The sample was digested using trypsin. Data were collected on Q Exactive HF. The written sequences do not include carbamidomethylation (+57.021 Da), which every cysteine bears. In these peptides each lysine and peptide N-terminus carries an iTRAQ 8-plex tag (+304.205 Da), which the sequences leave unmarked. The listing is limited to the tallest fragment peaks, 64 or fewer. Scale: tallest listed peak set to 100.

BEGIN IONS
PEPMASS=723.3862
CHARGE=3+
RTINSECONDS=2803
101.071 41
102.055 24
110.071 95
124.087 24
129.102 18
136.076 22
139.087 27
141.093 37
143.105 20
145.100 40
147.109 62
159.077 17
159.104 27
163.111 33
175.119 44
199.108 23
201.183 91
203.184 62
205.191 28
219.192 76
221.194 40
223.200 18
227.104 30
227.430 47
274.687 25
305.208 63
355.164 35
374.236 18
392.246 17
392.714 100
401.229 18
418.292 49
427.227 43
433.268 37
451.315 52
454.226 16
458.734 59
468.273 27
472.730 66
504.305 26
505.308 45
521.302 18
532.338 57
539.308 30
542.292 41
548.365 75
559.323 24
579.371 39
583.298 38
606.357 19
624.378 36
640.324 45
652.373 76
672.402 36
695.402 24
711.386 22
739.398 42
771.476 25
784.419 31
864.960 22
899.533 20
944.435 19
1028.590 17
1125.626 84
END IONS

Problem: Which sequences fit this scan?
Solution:
  INHDCVPEQVIAEAIR [0.99]

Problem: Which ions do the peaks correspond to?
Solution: 101.071 imm Q, 102.055 imm E, 110.071 imm H, 175.119 y1, 355.164 internal-PEQ, 392.714 b4 2+, 418.292 b1, 454.226 internal-VPEQ, 472.730 b5 2+, 532.338 b2, 542.292 y5-NH3, 559.323 y5, 652.373 b3-NH3, 672.402 y6, 771.476 y7, 784.419 b4, 899.533 y8, 1028.590 y9, 1125.626 y10

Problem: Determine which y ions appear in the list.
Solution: y1, y5, y6, y7, y8, y9 and y10.

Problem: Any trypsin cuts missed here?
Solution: None present.

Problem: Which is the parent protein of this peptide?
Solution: Phosphatidylinositol 4,5-bisphosphate 3-kinase catalytic subunit alpha isoform (A0A8C2ND99), residues 211 to 226; it is shared, with other genes numbering 1.

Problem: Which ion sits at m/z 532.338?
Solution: At m/z 532.338: b2, corresponding to the first 2 residues (IN), charge 1+.